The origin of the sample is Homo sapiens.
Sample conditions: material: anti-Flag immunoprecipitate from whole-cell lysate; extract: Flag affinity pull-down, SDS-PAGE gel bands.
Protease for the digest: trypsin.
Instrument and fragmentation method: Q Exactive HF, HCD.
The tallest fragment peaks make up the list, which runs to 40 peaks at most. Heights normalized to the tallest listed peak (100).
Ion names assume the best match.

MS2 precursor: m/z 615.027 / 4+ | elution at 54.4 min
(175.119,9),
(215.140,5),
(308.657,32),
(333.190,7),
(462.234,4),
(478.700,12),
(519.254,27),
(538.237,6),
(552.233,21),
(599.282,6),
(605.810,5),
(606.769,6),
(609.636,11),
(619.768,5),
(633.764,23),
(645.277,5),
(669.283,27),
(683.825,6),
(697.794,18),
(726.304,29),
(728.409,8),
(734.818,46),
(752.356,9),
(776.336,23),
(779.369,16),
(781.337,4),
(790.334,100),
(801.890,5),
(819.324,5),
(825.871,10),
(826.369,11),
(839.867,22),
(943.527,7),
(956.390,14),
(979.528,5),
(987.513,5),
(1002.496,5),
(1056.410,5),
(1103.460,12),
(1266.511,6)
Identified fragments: 175.119 -> y1 | 308.657 -> y6^2 | 333.190 -> y3 | 462.234 -> y4 | 478.700 -> b7^2 | 519.254 -> y5 | 552.233 -> b8^2 | 599.282 -> y6-NH3 | 633.764 -> b9^2 | 669.283 -> b10^2 | 697.794 -> b11^2 | 726.304 -> b12^2 | 779.369 -> y7 | 790.334 -> b13^2 | 819.324 -> b6 | 839.867 -> b14^2 | 956.390 -> b7 | 1103.460 -> b8 | 1266.511 -> b9
Ranking:
1. TREEEC(+71.04)HFYAGGQVYPGEASR, 0.70